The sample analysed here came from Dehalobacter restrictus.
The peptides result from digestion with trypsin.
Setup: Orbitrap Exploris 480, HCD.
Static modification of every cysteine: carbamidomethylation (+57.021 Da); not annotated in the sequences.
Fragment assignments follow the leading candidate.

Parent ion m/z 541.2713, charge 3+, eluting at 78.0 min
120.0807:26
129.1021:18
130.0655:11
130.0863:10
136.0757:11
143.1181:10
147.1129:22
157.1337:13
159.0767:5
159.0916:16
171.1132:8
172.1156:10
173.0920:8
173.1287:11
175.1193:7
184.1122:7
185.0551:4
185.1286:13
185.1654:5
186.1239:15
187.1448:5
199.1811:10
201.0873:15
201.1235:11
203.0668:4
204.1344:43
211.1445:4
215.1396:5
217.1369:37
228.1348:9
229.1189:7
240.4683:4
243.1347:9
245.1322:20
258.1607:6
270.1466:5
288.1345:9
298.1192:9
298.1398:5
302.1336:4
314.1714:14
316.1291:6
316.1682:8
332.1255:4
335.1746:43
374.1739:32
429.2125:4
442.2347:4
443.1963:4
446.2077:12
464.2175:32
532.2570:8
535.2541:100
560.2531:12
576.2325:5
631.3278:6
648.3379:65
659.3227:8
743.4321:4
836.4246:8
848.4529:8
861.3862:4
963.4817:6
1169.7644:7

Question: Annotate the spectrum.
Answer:
- y1-18, 129.1021
- y1-17, 130.0863
- y1, 147.1129
- internal IA-28, 157.1337
- W immonium, 159.0916
- internal AE-28, 173.0920
- internal SL-28, 173.1287
- internal DS-18, 185.0551
- internal IA, 185.1286
- y2-18, 186.1239
- internal AE, 201.0873
- internal SL, 201.1235
- internal DS, 203.0668
- y2, 204.1344
- internal LE-28, 215.1396
- a2, 217.1369
- internal LE, 243.1347
- b2, 245.1322
- internal EW-28, 288.1345
- internal EW-18, 298.1192
- internal VDS, 302.1336
- internal IAE, 314.1714
- internal EW, 316.1291
- internal AEM, 332.1255
- y3, 335.1746
- b3, 374.1739
- internal LEW, 429.2125
- y4-18, 446.2077
- y4, 464.2175
- a4, 532.2570
- y5, 535.2541
- b4, 560.2531
- a5, 631.3278
- y6, 648.3379
- b5, 659.3227
- y8, 848.4529
- b7, 861.3862
- y9, 963.4817

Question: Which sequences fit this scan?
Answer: MLEWVDSLIAEMGK
Assignment confidence: firm

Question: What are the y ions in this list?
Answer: y1, y2, y3, y4, y5, y6, y8 and y9.

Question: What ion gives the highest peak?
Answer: m/z 535.2541 is y5: the last 5 residues (AEMGK), charge 1+.